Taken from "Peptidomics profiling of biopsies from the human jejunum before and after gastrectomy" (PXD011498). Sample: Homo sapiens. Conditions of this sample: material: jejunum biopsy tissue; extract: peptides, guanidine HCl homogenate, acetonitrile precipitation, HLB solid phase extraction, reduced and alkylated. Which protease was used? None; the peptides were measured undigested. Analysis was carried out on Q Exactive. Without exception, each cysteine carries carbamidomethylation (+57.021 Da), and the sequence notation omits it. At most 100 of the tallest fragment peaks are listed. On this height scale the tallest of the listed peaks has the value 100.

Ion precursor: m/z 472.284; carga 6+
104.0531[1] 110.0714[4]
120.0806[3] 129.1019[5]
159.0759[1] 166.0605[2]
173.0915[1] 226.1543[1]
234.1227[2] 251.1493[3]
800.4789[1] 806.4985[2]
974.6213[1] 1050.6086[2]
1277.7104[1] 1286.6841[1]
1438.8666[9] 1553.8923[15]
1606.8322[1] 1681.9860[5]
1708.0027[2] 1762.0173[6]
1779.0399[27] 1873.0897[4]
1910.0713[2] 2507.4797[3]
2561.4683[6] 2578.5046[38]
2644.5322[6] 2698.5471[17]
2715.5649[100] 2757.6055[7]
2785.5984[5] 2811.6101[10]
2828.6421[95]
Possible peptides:
#1 IHAKRVTIMPKDIQLARRIRGERA (prob. 90%)
Formula: C122H218N44O31S | Calculated mass: 2827.6555 Da | Matched intensity: 86% | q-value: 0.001 | Residues whose order the peaks leave open: K4-T7, I13-A24
Identified fragments:
* 104.05 = imm(M)
* 110.07 = imm(H)
* 226.15 = internal PK
* 251.15 = b2
* 806.50 = b7
* 1438.87 = y12
* 1553.89 = y13
* 1681.99 = y14
* 1762.02 = y15-17
* 1779.04 = y15
* 1910.07 = y16
* 2507.48 = y21
* 2561.47 = y22-17
* 2578.50 = y22
* 2698.55 = y23-17
* 2715.56 = y23
* 2828.64 = prec